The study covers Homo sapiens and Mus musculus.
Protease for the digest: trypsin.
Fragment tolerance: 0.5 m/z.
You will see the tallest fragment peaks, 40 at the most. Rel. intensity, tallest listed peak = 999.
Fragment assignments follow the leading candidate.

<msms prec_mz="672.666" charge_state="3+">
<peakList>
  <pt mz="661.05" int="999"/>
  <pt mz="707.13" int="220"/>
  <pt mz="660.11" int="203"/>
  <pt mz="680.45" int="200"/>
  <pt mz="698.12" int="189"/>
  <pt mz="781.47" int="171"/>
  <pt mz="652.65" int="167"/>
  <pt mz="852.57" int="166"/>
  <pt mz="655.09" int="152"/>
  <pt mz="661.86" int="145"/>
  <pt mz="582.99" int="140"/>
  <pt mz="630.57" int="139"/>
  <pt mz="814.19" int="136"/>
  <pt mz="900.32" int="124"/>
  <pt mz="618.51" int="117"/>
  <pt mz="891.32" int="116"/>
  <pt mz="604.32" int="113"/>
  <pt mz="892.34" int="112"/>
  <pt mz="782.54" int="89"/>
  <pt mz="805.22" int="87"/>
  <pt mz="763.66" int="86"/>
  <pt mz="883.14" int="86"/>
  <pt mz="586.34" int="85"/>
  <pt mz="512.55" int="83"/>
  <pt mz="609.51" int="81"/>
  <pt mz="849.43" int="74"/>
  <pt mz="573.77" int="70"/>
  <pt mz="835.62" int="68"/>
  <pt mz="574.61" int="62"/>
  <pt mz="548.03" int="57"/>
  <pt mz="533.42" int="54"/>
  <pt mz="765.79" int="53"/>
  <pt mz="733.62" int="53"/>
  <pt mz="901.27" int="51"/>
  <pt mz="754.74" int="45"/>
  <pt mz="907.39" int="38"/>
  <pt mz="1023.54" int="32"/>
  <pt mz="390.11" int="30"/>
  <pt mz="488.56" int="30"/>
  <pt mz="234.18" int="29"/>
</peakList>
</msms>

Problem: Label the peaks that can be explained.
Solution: y2 at 234.18; b4 at 390.11; y9++ at 512.55; y5 at 533.42; y10++ at 548.03; b11-H2O++ at 573.77; b11++ at 582.99; b6-H2O at 586.34; b6 at 604.32; b12-H2O++ at 609.51; b12++ at 618.51; b13-H2O++ at 660.11; y6 at 680.45; y13-H2O++ at 698.12; y13++ at 707.13; b14-H2O++ at 733.62; y14++ at 763.66; y7 at 781.47; y7 isotope at 782.54; y15++ at 814.19; y16++ at 849.43; y8 at 852.57; b17-H2O++ at 883.14; y17++ at 900.32; y9 at 1023.54

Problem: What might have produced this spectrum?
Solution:
* GC[Carbamidomethyl]TATLGNFAK[Carbamyl]ATFDAISK - 0.90